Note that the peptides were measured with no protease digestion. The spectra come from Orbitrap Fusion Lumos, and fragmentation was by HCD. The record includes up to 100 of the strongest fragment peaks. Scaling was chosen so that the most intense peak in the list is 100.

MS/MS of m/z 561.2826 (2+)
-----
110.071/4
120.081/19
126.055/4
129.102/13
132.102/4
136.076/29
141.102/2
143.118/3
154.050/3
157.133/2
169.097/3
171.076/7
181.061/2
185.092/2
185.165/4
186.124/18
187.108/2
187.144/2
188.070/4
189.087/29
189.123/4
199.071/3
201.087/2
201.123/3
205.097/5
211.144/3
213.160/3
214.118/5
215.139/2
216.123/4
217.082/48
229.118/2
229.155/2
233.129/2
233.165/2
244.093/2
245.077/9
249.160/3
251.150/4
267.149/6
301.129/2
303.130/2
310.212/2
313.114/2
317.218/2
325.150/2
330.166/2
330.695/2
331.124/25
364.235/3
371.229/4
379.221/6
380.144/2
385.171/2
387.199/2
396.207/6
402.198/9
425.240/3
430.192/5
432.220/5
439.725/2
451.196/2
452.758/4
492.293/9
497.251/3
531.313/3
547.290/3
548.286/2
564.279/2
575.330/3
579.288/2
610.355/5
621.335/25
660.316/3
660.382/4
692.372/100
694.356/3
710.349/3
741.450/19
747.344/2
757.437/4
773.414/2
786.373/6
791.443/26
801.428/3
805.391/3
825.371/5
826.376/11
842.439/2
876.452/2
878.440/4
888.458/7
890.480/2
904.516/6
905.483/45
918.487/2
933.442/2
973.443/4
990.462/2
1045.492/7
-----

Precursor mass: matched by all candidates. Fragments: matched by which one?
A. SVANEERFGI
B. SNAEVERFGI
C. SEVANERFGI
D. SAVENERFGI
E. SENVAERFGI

Option E, SENVAERFGI.

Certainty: very high
Interpreted peaks: 132.102 y1+ | 189.123 y2+ | 492.293 y4+ | 621.335 y5+ | 692.372 y6+ | 791.443 y7+ | 905.483 y8+ | 217.082 b2+ | 331.124 b3+ | 430.192 b4+ | 786.373 b7+ | 933.442 b8+ | 990.462 b9+ | 888.458 y8-NH3+ | 199.071 b2-H2O+ | 313.114 b3-H2O+ | 973.443 b9-NH3+ | 189.087 a2+ | 303.130 a3+ | 402.198 a4+ | 186.124 int(NV-CO) | 201.087 int(AE) | 205.097 int(FG) | 214.118 int(NV) | 244.093 int(EN) | 120.081 imm(F)